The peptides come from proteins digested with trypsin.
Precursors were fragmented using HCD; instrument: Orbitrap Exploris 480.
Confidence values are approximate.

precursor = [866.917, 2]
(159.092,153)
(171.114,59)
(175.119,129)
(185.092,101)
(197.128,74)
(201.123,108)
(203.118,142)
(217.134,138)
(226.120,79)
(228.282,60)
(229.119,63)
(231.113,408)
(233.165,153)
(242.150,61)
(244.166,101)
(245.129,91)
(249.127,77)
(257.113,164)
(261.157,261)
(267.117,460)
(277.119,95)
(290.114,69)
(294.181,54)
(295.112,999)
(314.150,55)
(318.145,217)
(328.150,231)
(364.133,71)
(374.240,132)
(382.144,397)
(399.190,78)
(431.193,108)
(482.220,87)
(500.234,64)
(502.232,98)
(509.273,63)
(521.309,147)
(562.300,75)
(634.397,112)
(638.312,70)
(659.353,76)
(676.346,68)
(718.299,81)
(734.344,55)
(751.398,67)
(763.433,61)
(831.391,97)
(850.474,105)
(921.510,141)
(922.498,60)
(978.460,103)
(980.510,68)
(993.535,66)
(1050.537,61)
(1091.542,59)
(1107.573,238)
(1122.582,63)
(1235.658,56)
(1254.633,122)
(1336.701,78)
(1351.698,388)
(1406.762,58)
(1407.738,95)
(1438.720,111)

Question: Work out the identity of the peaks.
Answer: 261.157 [y2+]; 374.240 [y3+]; 521.309 [y4+]; 634.397 [y5+]; 763.433 [y6+]; 850.474 [y7+]; 921.510 [y8+]; 1050.537 [y9+]; 1107.573 [y10+]; 1254.633 [y11+]; 1351.698 [y12+]; 676.346 [y12++]; 1438.720 [y13+]; 295.112 [b2+]; 382.144 [b3+]; 231.113 [b2-CH4SO+]; 318.145 [b3-CH4SO+]; 364.133 [b3-H2O+]; 267.117 [a2+]; 185.092 [int. SP]; 217.134 [int. PF-CO]; 245.129 [int. PF]; 431.193 [int. PFGE]; 502.232 [int. PFGEA]

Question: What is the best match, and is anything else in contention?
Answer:
1. M(+15.99)FSPFGEASELFLNK | 99%